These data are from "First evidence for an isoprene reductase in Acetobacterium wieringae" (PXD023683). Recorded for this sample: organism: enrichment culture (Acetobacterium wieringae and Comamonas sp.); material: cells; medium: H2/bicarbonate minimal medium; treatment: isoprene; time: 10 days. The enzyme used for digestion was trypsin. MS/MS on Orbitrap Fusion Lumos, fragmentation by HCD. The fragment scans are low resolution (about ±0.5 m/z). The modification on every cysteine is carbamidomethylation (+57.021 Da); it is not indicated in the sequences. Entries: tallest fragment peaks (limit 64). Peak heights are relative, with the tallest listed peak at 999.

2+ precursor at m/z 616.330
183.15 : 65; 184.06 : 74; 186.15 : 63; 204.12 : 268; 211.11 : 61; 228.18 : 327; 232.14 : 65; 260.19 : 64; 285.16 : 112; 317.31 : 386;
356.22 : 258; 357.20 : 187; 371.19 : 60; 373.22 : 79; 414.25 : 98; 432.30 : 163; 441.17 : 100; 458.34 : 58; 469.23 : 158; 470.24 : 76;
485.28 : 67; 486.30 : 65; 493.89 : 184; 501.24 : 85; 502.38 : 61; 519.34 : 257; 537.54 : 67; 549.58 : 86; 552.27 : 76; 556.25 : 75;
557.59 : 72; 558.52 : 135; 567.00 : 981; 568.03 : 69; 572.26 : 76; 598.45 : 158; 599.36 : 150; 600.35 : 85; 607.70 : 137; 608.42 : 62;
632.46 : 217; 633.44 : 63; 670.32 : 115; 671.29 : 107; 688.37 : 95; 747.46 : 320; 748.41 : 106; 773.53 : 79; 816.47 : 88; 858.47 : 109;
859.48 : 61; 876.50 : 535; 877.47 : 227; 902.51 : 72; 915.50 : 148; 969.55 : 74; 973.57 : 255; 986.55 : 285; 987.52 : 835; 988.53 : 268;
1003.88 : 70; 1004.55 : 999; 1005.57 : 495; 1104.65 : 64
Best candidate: VKQEDLSDLGK, probability 99%
Modifications: none | Theoretical neutral mass: 1230.6456 Da | Matched intensity: 71% | Bonds covered: 9 of 10 | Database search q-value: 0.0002 | Measured neutral mass: 1230.645 Da | Residues the ladder does not order: G10-K11
Peak assignments:
183.15 : 65 = ?; 184.06 : 74 = ?; 186.15 : 63 = y2-H2O; 204.12 : 268 = y2; 211.11 : 61 = b2-NH3; 228.18 : 327 = b2; 232.14 : 65 = ?; 260.19 : 64 = y5++; 285.16 : 112 = ?; 317.31 : 386 = y3;
356.22 : 258 = b3; 357.20 : 187 = ?; 371.19 : 60 = ?; 373.22 : 79 = ?; 414.25 : 98 = y4-H2O; 432.30 : 163 = y4; 441.17 : 100 = ?; 458.34 : 58 = ?; 469.23 : 158 = ?; 470.24 : 76 = ?;
485.28 : 67 = b4; 486.30 : 65 = ?; 493.89 : 184 = y9-H2O++; 501.24 : 85 = y5-H2O; 502.38 : 61 = ?; 519.34 : 257 = y5; 537.54 : 67 = ?; 549.58 : 86 = ?; 552.27 : 76 = ?; 556.25 : 75 = ?;
557.59 : 72 = ?; 558.52 : 135 = ?; 567.00 : 981 = y10++; 568.03 : 69 = ?; 572.26 : 76 = a5; 598.45 : 158 = ?; 599.36 : 150 = ?; 600.35 : 85 = ?; 607.70 : 137 = prec-H2O++; 608.42 : 62 = ?;
632.46 : 217 = y6; 633.44 : 63 = y6 isotope; 670.32 : 115 = ?; 671.29 : 107 = ?; 688.37 : 95 = ?; 747.46 : 320 = y7; 748.41 : 106 = y7 isotope; 773.53 : 79 = ?; 816.47 : 88 = ?; 858.47 : 109 = y8-H2O;
859.48 : 61 = ?; 876.50 : 535 = y8; 877.47 : 227 = y8 isotope; 902.51 : 72 = ?; 915.50 : 148 = b8; 969.55 : 74 = ?; 973.57 : 255 = ?; 986.55 : 285 = y9-H2O; 987.52 : 835 = y9-NH3; 988.53 : 268 = y9-NH3 isotope;
1003.88 : 70 = ?; 1004.55 : 999 = y9; 1005.57 : 495 = y9 isotope; 1104.65 : 64 = ?